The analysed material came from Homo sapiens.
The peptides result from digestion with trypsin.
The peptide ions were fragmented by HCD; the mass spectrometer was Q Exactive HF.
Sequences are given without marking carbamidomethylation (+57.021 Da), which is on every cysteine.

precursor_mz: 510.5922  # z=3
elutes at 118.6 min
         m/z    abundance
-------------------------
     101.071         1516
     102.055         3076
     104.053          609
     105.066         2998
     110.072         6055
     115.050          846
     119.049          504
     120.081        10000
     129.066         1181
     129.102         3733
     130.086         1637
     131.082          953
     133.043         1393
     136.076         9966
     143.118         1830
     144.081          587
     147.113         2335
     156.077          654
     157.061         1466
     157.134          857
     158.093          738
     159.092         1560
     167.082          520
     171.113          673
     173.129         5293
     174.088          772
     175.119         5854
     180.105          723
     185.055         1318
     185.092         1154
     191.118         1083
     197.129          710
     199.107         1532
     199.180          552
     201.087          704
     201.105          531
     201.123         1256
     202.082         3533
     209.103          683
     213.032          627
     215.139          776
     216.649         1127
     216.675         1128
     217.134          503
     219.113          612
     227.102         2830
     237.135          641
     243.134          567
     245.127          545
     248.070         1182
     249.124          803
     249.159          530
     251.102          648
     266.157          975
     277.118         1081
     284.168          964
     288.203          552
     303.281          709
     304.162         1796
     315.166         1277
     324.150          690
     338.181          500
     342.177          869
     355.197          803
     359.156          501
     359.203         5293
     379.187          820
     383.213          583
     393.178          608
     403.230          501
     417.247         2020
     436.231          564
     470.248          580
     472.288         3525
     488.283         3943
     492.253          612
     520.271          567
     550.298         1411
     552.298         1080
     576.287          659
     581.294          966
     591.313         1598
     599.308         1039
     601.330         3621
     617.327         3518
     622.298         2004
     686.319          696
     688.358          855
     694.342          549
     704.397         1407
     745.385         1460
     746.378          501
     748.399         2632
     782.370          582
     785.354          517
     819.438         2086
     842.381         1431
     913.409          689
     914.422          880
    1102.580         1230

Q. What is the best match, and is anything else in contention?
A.
- SNPEPSVAFELPSR (confidence 0.99)

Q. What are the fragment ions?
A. 102.055: immonium E, 120.081: immonium F, 158.093: y1-NH3, 174.088: a2, 175.119: y1, 180.105: y3++, 185.055: b2-NH3, 202.082: b2, 245.127: y2-NH3, 342.177: y3-NH3, 355.197: int. PSVA, 359.203: y3, 472.288: y4, 581.294: int. PEPSVA, 601.330: y5, 748.399: y6, 782.370: b8, 819.438: y7, 1102.580: y10

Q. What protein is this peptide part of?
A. Myelin-associated glycoprotein (MAG, P20916), residues 436 to 449.

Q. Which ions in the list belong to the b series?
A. b2 and b8.

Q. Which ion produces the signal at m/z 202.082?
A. The ion observed at m/z 202.082 is b2. It represents the first 2 residues (SN), charge 1+.